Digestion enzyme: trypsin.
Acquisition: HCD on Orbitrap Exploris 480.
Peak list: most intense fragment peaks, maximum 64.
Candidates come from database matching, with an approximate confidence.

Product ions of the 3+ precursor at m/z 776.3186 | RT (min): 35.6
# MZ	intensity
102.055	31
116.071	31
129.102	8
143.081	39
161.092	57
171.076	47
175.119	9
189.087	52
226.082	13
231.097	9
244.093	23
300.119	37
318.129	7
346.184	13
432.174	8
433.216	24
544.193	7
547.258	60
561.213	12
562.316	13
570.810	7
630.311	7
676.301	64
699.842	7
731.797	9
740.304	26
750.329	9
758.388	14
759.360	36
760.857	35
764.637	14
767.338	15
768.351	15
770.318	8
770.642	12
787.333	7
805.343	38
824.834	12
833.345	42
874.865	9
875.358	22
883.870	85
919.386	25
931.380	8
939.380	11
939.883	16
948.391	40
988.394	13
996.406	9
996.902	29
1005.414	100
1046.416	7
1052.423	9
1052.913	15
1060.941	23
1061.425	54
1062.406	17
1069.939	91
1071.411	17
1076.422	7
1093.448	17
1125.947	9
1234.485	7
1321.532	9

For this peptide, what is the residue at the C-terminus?
Arginine [R].

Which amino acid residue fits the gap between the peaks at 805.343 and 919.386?
The gap comes to 114.043. The residue that fits is asparagine (N), residue mass 114.043.

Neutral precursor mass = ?
Evaluating 3 × (m/z − 1.00728) gives 2325.934 Da.

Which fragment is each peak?
  102.055 Imm-E
  161.092 a2+
  171.076 b2-H2O+
  175.119 y1+
  189.087 b2+
  226.082 internal EN-H2O
  231.097 internal TE
  244.093 internal EN
  300.119 b3-H2O+
  318.129 b3+
  346.184 y3+
  432.174 b4+
  433.216 y4+
  544.193 b5-NH3+
  547.258 y5+
  561.213 b5+
  676.301 y6+
  731.797 y13-NH3++
  740.304 y13++
  770.318 p-H2O+++
  770.642 p-NH3+++
  787.333 y7-H2O+
  805.343 y7+
  824.834 y14-NH3++
  833.345 y14++
  874.865 y15-H2O++
  875.358 y15-NH3++
  883.870 y15++
  919.386 y8+
  939.380 y16-H2O++
  939.883 y16-NH3++
  948.391 y16++
  996.406 y17-H2O++
  996.902 y17-NH3++
  1005.414 y17++
  1061.425 y18-NH3++
  1069.939 y18++
  1076.422 y10-NH3+
  1093.448 y10+
  1234.485 b10+
  1321.532 b11+

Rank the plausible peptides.
* STENETWRDDSSNEENSGNR [99%]

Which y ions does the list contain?
y1, y3, y4, y5, y6, y7, y8, y10, y13, y14, y15, y16, y17 and y18.

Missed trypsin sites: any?
1: after R8.

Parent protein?
Pseudouridine synthase (DW712_20240, A0A414L2P1, Bacteroides intestinalis), residues 2 to 21; the same sequence is also encoded elsewhere (other genes: 4).